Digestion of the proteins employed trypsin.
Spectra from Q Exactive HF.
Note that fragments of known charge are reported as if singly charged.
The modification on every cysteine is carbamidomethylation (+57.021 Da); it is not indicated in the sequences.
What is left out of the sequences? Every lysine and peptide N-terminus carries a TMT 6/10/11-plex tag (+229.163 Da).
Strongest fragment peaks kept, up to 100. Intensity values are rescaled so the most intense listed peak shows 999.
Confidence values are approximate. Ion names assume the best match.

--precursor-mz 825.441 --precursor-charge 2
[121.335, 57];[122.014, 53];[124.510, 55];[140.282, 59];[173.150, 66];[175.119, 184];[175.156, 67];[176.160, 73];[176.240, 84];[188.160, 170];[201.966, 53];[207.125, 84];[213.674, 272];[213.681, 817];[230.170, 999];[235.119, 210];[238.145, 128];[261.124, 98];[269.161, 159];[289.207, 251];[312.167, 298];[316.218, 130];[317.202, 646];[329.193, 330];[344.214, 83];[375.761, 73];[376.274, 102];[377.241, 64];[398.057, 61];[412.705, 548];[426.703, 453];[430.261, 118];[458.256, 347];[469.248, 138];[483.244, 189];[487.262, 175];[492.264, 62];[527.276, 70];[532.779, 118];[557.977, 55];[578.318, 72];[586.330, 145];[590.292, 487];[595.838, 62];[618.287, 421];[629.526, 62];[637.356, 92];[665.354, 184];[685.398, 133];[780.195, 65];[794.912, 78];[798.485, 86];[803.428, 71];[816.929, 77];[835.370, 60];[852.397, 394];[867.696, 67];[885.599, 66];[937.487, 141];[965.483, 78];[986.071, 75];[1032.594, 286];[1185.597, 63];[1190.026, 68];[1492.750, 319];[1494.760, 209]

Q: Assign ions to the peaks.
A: tag ion = 230.170; a3 = 590.292; b3 = 618.287; b5 = 852.397; b2 = 458.256; y3 = 329.193; y3-NH3 = 312.167; y10 = 1032.594; b6 2+ = 483.244; y1 = 175.119; y5 = 487.262; y6 = 586.330; a6 = 937.487; y5-H2O = 469.248; y7 = 685.398; a1 = 316.218; b7 2+ = 532.779; a2 = 430.261; y8 = 798.485; b1 = 344.214; b6 = 965.483; parent-NH3 2+ = 816.929; b5-NH3 = 835.370

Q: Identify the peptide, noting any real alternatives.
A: {"NNCPHIVVGTPGR": "99%"}